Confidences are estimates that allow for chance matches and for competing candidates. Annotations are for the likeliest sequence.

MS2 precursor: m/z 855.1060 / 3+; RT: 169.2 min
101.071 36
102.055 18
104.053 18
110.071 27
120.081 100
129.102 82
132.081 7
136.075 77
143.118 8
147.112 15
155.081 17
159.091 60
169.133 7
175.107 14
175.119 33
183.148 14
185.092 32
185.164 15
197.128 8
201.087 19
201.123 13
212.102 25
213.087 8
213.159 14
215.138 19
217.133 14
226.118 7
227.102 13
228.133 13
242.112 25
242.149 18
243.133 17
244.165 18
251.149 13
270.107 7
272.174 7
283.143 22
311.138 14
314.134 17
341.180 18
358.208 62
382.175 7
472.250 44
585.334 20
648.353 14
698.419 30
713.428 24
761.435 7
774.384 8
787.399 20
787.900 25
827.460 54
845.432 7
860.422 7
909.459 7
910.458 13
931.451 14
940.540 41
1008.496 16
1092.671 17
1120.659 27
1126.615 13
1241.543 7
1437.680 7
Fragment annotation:
immonium F 120.081
y(1)-H2O 129.102
immonium Y 136.075
y(3) 358.208
immonium W 159.091
y(7) 827.460
y(4) 472.250
y(8) 940.540
immonium Q 101.071
int. DP-CO 185.092
y(6) 698.419
int. NP 212.102
y(5) 585.334
int. IE-CO 215.138
immonium M 104.053
y(3)-NH3 341.180
immonium E 102.055
int. IQ 242.149
int. IE 243.133
y(1) 147.112
b(6) 648.353
y(9) 1126.615
int. LN 228.133
int. DP 213.087
int. PDG 270.107
b(7) 761.435
Peptide: MKGLAFIQDPDGYWIEILNPNK with an M+1 precursor
P(correct): 75%
Lower-ranked matches: MKGLAFIQ[Deamidated]DPDGYWIEILNPNK [15%]
Deamidation and a 13C precursor both add about 1 Da.

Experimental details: This sample is of Homo sapiens origin. Digested with trypsin. The experiment used HCD for fragmentation.